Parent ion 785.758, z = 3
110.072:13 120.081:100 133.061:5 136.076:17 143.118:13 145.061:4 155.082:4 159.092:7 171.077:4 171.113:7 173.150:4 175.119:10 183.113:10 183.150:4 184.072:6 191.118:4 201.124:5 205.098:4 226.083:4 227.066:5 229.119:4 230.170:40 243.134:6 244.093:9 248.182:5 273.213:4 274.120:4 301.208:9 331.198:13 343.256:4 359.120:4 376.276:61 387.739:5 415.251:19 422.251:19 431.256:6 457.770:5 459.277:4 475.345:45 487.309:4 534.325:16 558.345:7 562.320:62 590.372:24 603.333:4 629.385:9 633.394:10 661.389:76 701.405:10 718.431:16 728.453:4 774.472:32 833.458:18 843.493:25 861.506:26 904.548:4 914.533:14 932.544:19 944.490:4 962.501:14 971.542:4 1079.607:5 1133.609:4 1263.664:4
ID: [TMT6plex]-ANFVISAFGSGLEDQDVK[TMT6plex]
ID confidence: 99%
Modified residues: a TMT 6/10/11-plex tag on the N-terminus and a TMT 6/10/11-plex tag on K18
Chemical formula: C100[13C]8H169N23[15N]2O33
Explained intensity: 79%
Bonds covered: 14 of 17
Protein match: Dihydropyrimidine dehydrogenase [NADP(+)] (su(r), Q4TWT4)
Position in protein: 430-447
Taxon: Drosophila melanogaster
Precursor neutral mass: 2354.252 Da
Residues whose order the peaks leave open: G9-L12
Fragment assignments: 376.276 -> y(1) | 475.345 -> y(2) | 590.372 -> y(3) | 718.431 -> y(4) | 833.458 -> y(5) | 962.501 -> y(6) | 301.208 -> b(1) | 415.251 -> b(2) | 562.320 -> b(3) | 661.389 -> b(4) | 774.472 -> b(5) | 861.506 -> b(6) | 932.544 -> b(7) | 1079.607 -> b(8) | 701.405 -> y(4)-NH3 | 944.490 -> y(6)-H2O | 843.493 -> b(6)-H2O | 914.533 -> b(7)-H2O | 1263.664 -> b(11)-NH3 | 273.213 -> a(1) | 534.325 -> a(3) | 633.394 -> a(4) | 904.548 -> a(7) | 143.118 -> internal GL-CO | 145.061 -> internal GS | 171.113 -> internal GL | 183.113 -> internal IS-H2O | 201.124 -> internal IS | 205.098 -> internal FG | 243.134 -> internal LE | 244.093 -> internal DQ | 359.120 -> internal DQD | 120.081 -> immonium F | 230.170 -> intact tag

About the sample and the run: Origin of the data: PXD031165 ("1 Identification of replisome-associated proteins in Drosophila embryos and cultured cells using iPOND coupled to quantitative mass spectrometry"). This sample is of Drosophila melanogaster origin. iPOND (isolation of proteins on nascent DNA) coupled to TMT quantitative proteomics was used to identify replication fork-associated proteins in post-MZT Drosophila embryos and cultured S2 cells. EdU pulse-labelled samples were compared with thymidine chase controls across biological replicates multiplexed in one TMT experiment per system. Conditions of this sample: extract: iPOND streptavidin pull-down of EdU-labelled nascent chromatin; multiplexed conditions: EdU pulse and thymidine chase replicates. The digesting enzyme was trypsin. Fragmentation | HCD.